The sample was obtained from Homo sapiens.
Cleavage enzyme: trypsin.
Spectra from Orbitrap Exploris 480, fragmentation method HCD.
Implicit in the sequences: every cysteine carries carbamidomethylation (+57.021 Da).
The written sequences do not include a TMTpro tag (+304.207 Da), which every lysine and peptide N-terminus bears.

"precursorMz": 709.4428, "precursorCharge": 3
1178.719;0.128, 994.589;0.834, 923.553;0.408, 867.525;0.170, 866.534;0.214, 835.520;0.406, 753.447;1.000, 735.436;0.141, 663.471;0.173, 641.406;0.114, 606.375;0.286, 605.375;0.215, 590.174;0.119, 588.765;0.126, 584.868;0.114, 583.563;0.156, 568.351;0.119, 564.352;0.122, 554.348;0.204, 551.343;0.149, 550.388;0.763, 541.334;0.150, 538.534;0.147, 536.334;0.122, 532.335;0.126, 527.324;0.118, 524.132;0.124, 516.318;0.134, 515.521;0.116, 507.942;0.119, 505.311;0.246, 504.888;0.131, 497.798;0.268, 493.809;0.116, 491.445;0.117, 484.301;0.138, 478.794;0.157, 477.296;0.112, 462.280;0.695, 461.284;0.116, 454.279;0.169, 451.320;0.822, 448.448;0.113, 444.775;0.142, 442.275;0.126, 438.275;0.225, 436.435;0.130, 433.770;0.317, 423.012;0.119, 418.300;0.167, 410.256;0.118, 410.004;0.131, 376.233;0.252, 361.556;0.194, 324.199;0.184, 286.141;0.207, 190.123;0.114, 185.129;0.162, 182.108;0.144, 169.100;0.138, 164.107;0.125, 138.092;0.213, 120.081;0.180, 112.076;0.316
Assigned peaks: b4 = 753.447; b7 = 994.589; y1 = 451.320; y2 = 550.388; b6 = 923.553; y5 = 835.520; b3 = 606.375; b5 = 866.534; int. IGD = 286.141; immonium F = 120.081; y3 = 663.471; b1 = 418.300; b4-H2O = 735.436; b9 = 1178.719
Leading candidate: LTSFIGAIAIGDLVK
Certainty: near certain, 99%
Calculated monoisotopic mass: 2125.3008 Da
Intensity explained: 41%
Backbone bonds with an ion: 11 of 14
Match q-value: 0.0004
Protein: T-complex protein 1 subunit beta (CCT2, P78371)
Residues: 26-40
Taxon: Homo sapiens
Observed mass: 2125.307 Da